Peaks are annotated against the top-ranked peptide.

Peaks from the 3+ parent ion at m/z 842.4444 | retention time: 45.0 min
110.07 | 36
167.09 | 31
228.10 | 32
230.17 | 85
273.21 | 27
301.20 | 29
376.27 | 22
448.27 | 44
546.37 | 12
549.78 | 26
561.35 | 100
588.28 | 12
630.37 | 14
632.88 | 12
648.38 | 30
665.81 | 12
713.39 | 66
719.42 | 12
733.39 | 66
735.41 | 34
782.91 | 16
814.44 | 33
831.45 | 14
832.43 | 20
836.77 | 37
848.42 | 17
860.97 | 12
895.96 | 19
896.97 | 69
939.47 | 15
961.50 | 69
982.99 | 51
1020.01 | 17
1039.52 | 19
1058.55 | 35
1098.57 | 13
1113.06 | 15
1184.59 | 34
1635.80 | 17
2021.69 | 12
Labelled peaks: y3 +GK(tmt)Q at 561.35; y5 +GN(deam) at 733.39; y6 +N(deam) at 848.42; y8 +PI at 1058.55; y12++ at 782.91; y14++ +PE at 895.96; y15++ +S at 939.47; y17++ +LS at 1039.52; y18++ +F at 1113.06; b1 +(tmt)-A at 301.20; b2 +F at 448.27; b4 +LS at 648.38; b5 +S at 735.41; b7 +PE at 961.50; b8 +H at 1098.57; b8++ at 549.78; b14++ at 896.97; b16++ +GN(deam) at 982.99; b4-H2O at 630.37; a1 at 273.21; precursor-NH3+++ at 836.77; imm(H) at 110.07; intact tag at 230.17
Proposed peptide: (tmt)-AFLSSPEHVNRPIN(deam)GN(deam)GK(tmt)Q, more likely than not or (tmt)-AFLSSPEHVNRPIN(deam)GNGK(tmt)Q(deam), less likely
Positional isomers that this scan does not fully resolve.

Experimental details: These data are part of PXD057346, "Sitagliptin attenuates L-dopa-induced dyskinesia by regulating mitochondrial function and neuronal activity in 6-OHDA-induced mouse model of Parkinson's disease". This one is from Mus musculus. The sample: run type: fraction series; material: striatum; mixed conditions: vehicle + L-dopa and sitagliptin + L-dopa; fraction: fraction 01. Peptides were generated by digestion with trypsin. Instrument and fragmentation method: Orbitrap Exploris 240, HCD.